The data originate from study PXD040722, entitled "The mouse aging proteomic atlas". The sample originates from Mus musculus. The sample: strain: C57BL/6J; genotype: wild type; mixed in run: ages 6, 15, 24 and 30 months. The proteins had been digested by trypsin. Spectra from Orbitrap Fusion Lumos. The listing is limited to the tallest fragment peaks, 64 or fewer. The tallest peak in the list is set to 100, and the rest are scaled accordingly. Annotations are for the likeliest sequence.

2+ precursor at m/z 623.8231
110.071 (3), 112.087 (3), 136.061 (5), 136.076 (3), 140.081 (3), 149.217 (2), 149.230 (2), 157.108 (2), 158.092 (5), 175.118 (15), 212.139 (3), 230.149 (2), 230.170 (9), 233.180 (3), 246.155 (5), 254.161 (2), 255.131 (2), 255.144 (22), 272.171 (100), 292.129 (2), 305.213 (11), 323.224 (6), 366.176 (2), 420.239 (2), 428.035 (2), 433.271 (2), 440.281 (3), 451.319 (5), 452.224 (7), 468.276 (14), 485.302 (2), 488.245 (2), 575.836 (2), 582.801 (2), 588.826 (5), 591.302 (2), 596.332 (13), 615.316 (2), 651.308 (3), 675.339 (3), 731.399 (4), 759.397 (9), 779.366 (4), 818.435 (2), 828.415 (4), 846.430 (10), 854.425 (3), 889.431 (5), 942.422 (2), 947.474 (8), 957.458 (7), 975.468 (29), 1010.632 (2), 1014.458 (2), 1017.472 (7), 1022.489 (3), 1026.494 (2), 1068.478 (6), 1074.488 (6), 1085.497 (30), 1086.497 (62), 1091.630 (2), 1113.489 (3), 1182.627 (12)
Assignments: 112.087: imm(R-NH3), 136.076: imm(Y), 157.108: y1-H2O, 158.092: y1-NH3, 175.118: y1, 254.161: y2-H2O, 255.144: y2-NH3, 272.171: y2, 292.129: QY internal, 305.213: tag ion, 440.281: a1, 468.276: b1, 488.245: y4, 596.332: b2, 651.308: y5, 731.399: a3, 759.397: b3, 779.366: y6, 818.435: a4, 828.415: b4-H2O, 846.430: b4, 947.474: a5, 957.458: b5-H2O, 975.468: b5
ID: [+304.2071]-YQYSEPR
ID confidence: 0.99
Alternatives: n/a
Mods: a TMTpro tag on the N-terminus
Chemical formula: C50[13C]7H84N12[15N]2O17
Calculated monoisotopic mass: 1245.6314 Da
Mass error: +0.2 ppm
Matched intensity: 55%
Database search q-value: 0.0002
Protein: AMP deaminase 3 (Ampd3, O08739)
Protein positions: 432-438
Precursor neutral mass: 1245.632 Da
Stretches of unproven order: none